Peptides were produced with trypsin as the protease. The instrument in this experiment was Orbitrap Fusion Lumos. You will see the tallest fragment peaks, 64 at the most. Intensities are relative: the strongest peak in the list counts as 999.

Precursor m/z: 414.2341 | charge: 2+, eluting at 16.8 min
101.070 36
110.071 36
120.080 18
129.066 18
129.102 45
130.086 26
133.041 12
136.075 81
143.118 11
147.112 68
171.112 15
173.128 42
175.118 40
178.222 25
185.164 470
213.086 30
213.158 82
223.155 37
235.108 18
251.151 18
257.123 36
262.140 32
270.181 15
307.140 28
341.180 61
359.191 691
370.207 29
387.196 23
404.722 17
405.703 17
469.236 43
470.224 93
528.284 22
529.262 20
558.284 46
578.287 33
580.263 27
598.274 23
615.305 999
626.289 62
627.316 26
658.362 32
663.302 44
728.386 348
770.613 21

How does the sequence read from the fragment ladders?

Precursor (2+) at m/z 414.2341: neutral mass 826.454 Da.

y ladder (C-terminus first), start = water + proton (19.018):
y1 147.112: +128.094 = K
y2 262.140: +115.028 = D
y3 359.191: +97.051 = P
y5 558.284: +199.093 = a gap that may be A + Q (this step gives no order)
y6 615.305: +57.021 = G
y7 728.386: +113.081 = L/I
Last y -> MH+ (whole peptide): 99.07 = V

In the b series, reading runs from the N-terminus and begins at a proton (1.007):
b2 213.158: +212.151 = a gap that may be L/I + V (this step gives no order)
b3 270.181: +57.023 = G

Combined: VLG<gap 199.093>PDK. These steps give only the mass of each gap. L = Leu or Ile.

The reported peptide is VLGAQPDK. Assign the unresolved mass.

AQ accounts for the 199.093 gap (calc. 199.096).
The whole peptide comes to 826.455 Da, against 826.454 measured.

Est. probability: 0.99
Assignments: 101.07 (Imm-Q) | 129.07 (GA internal) | 129.10 (y1-H2O) | 130.09 (y1-NH3) | 143.12 (LG-CO internal) | 147.11 (y1) | 171.11 (LG internal) | 185.16 (a2) | 213.09 (PD internal) | 213.16 (b2) | 257.12 (GAQ internal) | 262.14 (y2) | 270.18 (b3) | 341.18 (y3-H2O) | 359.19 (y3) | 370.21 (LGAQ internal) | 469.24 (y4-H2O) | 470.22 (y4-NH3) | 558.28 (y5) | 598.27 (y6-NH3) | 615.31 (y6) | 728.39 (y7)